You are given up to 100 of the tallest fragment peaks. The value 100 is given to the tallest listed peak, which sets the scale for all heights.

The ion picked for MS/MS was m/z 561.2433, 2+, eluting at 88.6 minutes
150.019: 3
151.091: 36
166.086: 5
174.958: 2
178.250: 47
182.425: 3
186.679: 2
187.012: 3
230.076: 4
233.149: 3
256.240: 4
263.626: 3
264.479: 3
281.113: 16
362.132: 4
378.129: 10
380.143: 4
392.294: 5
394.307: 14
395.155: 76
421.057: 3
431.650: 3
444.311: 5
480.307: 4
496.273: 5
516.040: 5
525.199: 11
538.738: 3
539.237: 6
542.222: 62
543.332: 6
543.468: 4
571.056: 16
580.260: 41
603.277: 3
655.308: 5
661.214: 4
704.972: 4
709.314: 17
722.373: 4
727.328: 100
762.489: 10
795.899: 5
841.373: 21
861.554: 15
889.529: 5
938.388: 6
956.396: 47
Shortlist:
- EYSSLFNDF (confident, 99%)
Monoisotopic mass: 1120.4713 Da
Precursor error: +0.7 ppm
Intensity explained: 64%
Bonds covered: 6 of 8
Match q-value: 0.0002
Source protein: Probable ATP-dependent RNA helicase DDX60 (DDX60, Q8IY21)
Neutral mass: 1120.472 Da
Peak labels:
166.086: y1
230.076: int(ND)
281.113: y2
362.132: b3-H2O
378.129: y3-NH3
380.143: b3
395.155: y3
525.199: y4-NH3
542.222: y4
580.260: b5
655.308: y5
709.314: b6-H2O
727.328: b6
841.373: b7
938.388: b8-H2O
956.396: b8

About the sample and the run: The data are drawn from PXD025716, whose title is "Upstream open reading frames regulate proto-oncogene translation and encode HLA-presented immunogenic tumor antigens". Taxonomy: Homo sapiens. Sample conditions: material: CD34-enriched hematopoietic progenitor cells from mobilized blood; clinical group: benign (no hematological malignancy); extract: HLA class I peptides (W6/32 immunoaffinity); method: nano-LC-MS/MS, Orbitrap Fusion Lumos, CID, positive. No protease step here; the peptides were measured undigested. The fragments were produced by CID.